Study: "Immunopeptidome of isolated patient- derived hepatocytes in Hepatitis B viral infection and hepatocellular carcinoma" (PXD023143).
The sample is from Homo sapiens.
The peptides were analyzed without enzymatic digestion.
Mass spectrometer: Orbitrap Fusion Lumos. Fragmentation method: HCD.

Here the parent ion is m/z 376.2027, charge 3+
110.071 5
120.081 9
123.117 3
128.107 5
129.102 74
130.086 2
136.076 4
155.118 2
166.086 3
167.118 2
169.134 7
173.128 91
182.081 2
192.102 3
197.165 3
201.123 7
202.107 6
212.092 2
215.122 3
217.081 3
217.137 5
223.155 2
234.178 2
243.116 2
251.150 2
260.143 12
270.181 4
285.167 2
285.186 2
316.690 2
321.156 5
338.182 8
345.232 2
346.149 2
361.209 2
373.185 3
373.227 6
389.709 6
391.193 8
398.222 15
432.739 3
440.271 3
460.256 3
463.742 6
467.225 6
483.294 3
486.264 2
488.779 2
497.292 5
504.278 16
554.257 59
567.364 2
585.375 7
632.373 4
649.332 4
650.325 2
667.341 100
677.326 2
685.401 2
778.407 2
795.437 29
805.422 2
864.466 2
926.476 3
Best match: SLMKISERY
ID confidence: 99%
Mods: none | Molecular formula: C49H83N13O15S | Calculated mass: 1125.5852 Da | Intensity explained: 64% | Bonds covered: 7 of 8
Peaks accounted for: 136.076 [imm. Y], 173.128 [a2], 182.081 [y1], 201.123 [b2], 217.081 [internal SE], 260.143 [internal MK], 321.156 [y2-NH3], 338.182 [y2], 373.185 [internal SER], 373.227 [internal LMK], 389.709 [y6-NH3²⁺], 398.222 [y6²⁺], 460.256 [b4], 463.742 [y7²⁺], 467.225 [y3], 486.264 [internal ISER], 554.257 [y4], 649.332 [y5-H2O], 667.341 [y5], 778.407 [y6-NH3], 795.437 [y6], 926.476 [y7]